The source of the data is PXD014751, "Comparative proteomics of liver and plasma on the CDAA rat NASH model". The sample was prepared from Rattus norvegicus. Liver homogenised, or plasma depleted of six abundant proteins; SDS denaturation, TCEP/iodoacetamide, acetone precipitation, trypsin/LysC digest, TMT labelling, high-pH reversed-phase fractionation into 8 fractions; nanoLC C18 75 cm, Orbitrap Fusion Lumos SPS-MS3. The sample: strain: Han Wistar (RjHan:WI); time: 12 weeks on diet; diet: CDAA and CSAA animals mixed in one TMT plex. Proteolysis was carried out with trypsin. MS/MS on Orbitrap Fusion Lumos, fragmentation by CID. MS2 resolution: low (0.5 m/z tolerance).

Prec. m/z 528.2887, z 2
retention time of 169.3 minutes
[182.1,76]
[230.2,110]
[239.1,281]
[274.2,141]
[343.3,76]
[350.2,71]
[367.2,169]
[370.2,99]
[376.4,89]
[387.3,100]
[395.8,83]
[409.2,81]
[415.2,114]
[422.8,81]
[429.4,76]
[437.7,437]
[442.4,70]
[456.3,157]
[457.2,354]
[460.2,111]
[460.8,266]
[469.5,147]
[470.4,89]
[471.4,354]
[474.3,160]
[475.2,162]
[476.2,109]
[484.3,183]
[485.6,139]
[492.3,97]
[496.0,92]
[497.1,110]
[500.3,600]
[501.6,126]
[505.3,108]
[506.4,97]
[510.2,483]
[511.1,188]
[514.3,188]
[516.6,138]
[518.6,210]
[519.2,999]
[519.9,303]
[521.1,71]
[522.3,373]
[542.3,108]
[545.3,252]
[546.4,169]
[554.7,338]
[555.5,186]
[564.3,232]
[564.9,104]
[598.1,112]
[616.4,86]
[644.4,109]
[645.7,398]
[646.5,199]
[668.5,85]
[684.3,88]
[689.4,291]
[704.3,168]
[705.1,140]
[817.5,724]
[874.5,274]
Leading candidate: [+229.1629]-LQAFQGY
Conf.: 0.99
Also possible: -
Intensity explained: 29%; Backbone bonds with an ion: 6 of 6; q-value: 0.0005; Peptide ends: one end was not made by the enzyme; Residues the ladder does not order: none
Identified fragments: 519.2 = precursor-H2O^2, 817.5 = b5, 471.4 = b2, 689.4 = b4, 239.1 = y2, 874.5 = b6, 514.3 = y4, 367.2 = y3, 542.3 = b3, 343.3 = b1, 182.1 = y1, 350.2 = y3-NH3